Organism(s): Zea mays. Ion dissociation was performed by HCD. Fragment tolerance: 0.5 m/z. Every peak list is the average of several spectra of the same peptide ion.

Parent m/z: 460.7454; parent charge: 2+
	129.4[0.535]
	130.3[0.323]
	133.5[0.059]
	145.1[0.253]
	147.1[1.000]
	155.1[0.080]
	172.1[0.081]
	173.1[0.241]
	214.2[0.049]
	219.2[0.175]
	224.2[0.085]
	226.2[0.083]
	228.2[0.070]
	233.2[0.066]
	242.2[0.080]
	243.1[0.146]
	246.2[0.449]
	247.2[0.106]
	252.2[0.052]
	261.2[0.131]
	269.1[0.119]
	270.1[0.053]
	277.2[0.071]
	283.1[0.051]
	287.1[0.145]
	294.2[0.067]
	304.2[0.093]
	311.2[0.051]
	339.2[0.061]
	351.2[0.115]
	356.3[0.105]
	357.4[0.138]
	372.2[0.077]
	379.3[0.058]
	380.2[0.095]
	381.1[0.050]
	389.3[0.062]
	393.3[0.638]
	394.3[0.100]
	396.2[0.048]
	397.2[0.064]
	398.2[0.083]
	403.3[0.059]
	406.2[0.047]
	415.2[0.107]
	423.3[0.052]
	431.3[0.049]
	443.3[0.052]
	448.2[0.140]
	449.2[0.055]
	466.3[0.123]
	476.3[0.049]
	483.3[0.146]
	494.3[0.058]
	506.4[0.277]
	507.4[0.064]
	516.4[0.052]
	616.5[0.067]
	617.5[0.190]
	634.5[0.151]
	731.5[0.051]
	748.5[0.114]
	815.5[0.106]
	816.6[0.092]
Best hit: DGNQIFVK [0.99]
Elemental formula: C41H65N11O13
Share of listed intensity explained: 50%
Matched peaks:
145.1 a2
147.1 y1
155.1 b2-H2O
173.1 b2
228.2 y2-H2O
246.2 y2
269.1 b3-H2O
287.1 b3
393.3 y3
394.3 y3 iso1
397.2 b4-H2O
398.2 b4-NH3
403.3 y7++
415.2 b4
506.4 y4
507.4 y4 iso1
617.5 y5-NH3
634.5 y5
731.5 y6-NH3
748.5 y6